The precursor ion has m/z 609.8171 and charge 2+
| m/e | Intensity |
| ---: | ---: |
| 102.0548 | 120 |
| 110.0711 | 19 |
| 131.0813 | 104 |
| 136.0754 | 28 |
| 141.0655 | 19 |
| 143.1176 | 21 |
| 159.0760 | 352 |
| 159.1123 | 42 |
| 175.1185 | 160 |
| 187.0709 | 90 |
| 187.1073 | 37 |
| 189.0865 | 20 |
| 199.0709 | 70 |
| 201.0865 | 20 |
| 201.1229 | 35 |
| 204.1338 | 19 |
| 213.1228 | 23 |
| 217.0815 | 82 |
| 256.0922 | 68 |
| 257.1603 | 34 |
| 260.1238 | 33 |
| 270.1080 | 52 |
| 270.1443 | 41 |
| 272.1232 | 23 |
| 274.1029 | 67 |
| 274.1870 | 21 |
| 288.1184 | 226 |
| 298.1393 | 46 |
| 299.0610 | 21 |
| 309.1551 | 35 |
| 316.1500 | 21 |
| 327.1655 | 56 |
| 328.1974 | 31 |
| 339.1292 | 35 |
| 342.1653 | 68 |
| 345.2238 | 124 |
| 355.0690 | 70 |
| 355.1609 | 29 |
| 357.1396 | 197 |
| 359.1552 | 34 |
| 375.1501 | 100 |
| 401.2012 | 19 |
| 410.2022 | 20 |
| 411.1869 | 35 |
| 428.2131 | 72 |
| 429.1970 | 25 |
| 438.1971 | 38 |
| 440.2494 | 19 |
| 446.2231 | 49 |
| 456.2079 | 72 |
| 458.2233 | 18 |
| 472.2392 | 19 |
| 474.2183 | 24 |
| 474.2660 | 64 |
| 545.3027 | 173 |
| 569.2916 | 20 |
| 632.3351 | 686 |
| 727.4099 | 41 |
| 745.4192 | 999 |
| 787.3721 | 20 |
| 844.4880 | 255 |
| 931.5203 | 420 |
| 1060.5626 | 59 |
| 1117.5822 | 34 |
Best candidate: TGESVLSAEAVR (confident)
Molecular formula: C50H87N15O20
Backbone bonds with an ion: 11 of 11
Protein: Glutaminase liver isoform, mitochondrial (GLS2, Q9UI32)
Organism: Homo sapiens
Precursor neutral mass: 1217.620 Da
Residues whose order the peaks leave open: none
Peak annotations: y1 +R (175.12), y2 +V (274.19), y3 +A (345.22), y4 +E (474.27), y5 +A (545.30), y6 +S (632.34), y7 +L (745.42), y8 +V (844.49), y9 +S (931.52), y10 +E (1060.56), y11 +G (1117.58), b2 +TG (159.08), b3 +E (288.12), b4 +S (375.15), b5 +V (474.22), y2-NH3 (257.16), y3-NH3 (328.20), y7-H2O (727.41), b2-H2O (141.07), b3-H2O (270.11), b4-H2O (357.14), b5-H2O (456.21), b6-H2O (569.29), a2 (131.08), a3 (260.12), a5 (446.22), internal SV-CO (159.11), internal GE (187.07), internal SV (187.11), internal ES-CO (189.09), internal ES-H2O (199.07), internal AE (201.09), internal LS (201.12), internal ES (217.08), internal GES-H2O (256.09), internal AEA (272.12), internal GES (274.10), internal ESV-H2O (298.14), internal ESV (316.15), internal SAEA (359.16), internal LSAE (401.20), Imm-E (102.05)

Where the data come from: The origin of the sample is Homo sapiens. Sample details: clinical group: histologically normal; time: adult; material: liver; extract: basic reversed-phase peptide fractionation; method: basic reversed-phase fractionation, LTQ Orbitrap Velos; fraction: 13. MS2 fragmentation method: HCD.